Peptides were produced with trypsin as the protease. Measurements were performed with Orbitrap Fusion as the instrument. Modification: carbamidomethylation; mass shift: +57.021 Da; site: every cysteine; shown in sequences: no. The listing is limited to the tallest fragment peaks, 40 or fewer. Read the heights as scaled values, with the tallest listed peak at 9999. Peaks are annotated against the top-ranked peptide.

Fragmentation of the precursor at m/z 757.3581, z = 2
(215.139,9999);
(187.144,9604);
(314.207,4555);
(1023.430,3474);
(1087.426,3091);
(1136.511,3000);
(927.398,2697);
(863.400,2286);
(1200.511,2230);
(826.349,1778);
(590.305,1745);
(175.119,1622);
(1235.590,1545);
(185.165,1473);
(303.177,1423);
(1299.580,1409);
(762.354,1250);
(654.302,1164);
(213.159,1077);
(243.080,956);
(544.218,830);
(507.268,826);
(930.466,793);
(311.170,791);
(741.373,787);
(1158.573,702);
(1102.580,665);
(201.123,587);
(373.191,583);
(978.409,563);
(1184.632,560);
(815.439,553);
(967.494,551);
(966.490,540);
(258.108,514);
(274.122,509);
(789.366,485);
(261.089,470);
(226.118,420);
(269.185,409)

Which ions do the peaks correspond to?
y1 = 175.12, y3 = 303.18, y5 = 507.27, y6 = 654.30, y8 = 826.35, y9 = 927.40, y10 = 1087.43, y10++ = 544.22, y11 = 1200.51, y12 = 1299.58, b2 = 215.14, b3 = 314.21, y6-CH4SO = 590.31, y8-CH4SO = 762.35, y9-CH4SO = 863.40, y10-CH4SO = 1023.43, y11-CH4SO = 1136.51, y12-CH4SO = 1235.59, a2 = 187.14, int(IV-CO) = 185.17, int(IV) = 213.16, int(LC) = 274.12, int(VLC) = 373.19

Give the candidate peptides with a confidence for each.
TIVLCTGDM(+15.99)GFGAR
Chance of being right: 0.99
Also possible: none found

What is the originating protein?
Serine--tRNA ligase (serS, Q5LR07, Ruegeria pomeroyi), residues 319 to 332.